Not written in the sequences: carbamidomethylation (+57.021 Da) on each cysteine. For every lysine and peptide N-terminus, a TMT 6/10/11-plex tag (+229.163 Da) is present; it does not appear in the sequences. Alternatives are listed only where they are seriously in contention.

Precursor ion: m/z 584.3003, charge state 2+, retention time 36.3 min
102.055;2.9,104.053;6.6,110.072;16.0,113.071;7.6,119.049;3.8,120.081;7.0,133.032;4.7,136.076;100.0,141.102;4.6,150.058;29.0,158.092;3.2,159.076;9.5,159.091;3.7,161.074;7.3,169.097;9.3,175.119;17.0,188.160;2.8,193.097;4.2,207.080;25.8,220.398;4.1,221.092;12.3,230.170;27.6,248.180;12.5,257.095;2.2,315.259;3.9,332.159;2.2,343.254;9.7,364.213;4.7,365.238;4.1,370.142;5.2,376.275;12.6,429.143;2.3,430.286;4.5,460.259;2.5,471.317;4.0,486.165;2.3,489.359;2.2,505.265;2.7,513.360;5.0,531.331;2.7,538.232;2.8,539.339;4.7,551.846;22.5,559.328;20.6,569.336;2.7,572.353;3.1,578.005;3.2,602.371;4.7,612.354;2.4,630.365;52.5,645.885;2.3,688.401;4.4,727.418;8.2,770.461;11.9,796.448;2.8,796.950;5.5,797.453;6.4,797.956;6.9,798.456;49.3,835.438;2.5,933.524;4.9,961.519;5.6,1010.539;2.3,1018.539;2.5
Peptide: ISEAPAYGM 50% or LSEAPAYGM 50%
Peaks accounted for (first sequence): 102.06 (imm. E), 104.05 (imm. M), 136.08 (imm. Y), 141.10 (internal-AP-28), 150.06 (y(1)), 169.10 (internal-AP), 193.10 (internal-YG-28), 207.08 (y(2)), 221.09 (internal-YG), 230.17 (whole tag), 315.26 (a(1)), 332.16 (internal-PAY), 343.25 (b(1)), 370.14 (y(3)), 430.29 (b(2)), 531.33 (a(3)), 538.23 (y(5)), 559.33 (b(3)), 602.37 (a(4)), 612.35 (b(4)-18), 630.37 (b(4)), 727.42 (b(5)), 770.46 (a(6)), 798.46 (b(6)), 933.52 (a(7)), 961.52 (b(7)), 1018.54 (b(8))

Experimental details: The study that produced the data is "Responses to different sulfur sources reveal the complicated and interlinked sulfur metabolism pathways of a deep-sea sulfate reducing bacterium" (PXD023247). This one is from Oceanidesulfovibrio marinus. Sample conditions: run type: fraction series; strain: CS1; material: cells. Proteolysis was carried out with trypsin. Fragment spectra were generated by HCD and measured on Q Exactive Plus.